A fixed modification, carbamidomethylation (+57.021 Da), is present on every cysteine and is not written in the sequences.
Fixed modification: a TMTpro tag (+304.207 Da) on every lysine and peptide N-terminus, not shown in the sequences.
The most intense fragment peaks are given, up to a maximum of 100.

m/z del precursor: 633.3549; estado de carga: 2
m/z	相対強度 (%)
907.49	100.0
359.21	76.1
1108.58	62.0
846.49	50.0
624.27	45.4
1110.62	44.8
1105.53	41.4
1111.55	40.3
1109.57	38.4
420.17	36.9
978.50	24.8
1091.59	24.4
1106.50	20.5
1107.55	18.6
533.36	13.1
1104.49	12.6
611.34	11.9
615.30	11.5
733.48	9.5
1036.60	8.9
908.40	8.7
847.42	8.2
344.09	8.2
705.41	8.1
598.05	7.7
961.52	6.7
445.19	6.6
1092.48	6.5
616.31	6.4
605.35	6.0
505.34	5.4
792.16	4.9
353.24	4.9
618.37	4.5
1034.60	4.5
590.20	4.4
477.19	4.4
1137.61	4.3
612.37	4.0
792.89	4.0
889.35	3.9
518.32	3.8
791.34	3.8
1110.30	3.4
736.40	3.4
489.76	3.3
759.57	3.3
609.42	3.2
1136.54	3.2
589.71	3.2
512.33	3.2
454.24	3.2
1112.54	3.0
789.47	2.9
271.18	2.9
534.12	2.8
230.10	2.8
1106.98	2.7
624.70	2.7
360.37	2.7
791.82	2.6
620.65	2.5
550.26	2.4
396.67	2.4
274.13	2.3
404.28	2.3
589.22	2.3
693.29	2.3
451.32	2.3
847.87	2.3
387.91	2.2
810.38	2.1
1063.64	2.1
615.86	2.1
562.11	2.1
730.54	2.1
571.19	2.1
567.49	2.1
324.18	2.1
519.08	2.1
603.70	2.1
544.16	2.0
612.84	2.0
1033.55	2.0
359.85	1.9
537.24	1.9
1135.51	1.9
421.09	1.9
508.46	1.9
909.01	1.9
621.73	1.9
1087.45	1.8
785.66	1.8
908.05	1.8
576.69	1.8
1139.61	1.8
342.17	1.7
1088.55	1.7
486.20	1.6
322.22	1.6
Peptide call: DITASDAIR (0.99)
Formula: C47[13C]7H93N13[15N]2O19 | Calculated mass: 1264.6948 Da | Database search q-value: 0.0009 | Species: Streptomyces formicae | Order not shown by the fragments: T3-A4, S5-D6
Explained peaks:
m/z 907.49: b6
m/z 359.21: y3
m/z 846.49: y8
m/z 624.27: precursor-18^2
m/z 420.17: b1
m/z 978.50: b7
m/z 1091.59: b8
m/z 533.36: b2
m/z 615.30: y6-17
m/z 733.48: y7
m/z 847.42: y8 13C
m/z 705.41: b4
m/z 1092.48: b8 13C
m/z 505.34: a2
m/z 271.18: y2-17
m/z 1063.64: a8
m/z 421.09: b1 13C

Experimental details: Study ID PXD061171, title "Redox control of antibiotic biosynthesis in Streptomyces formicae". The biological material was derived from Streptomyces formicae. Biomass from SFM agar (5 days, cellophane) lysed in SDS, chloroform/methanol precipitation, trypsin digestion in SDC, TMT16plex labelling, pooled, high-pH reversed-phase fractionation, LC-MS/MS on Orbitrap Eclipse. The sample: material: whole-cell biomass; medium: SFM agar; time: 5 days growth. Digestion: trypsin. Instrument = Orbitrap Eclipse; fragmentation = CID. Low-resolution MS/MS; allow 0.5 m/z on fragment masses.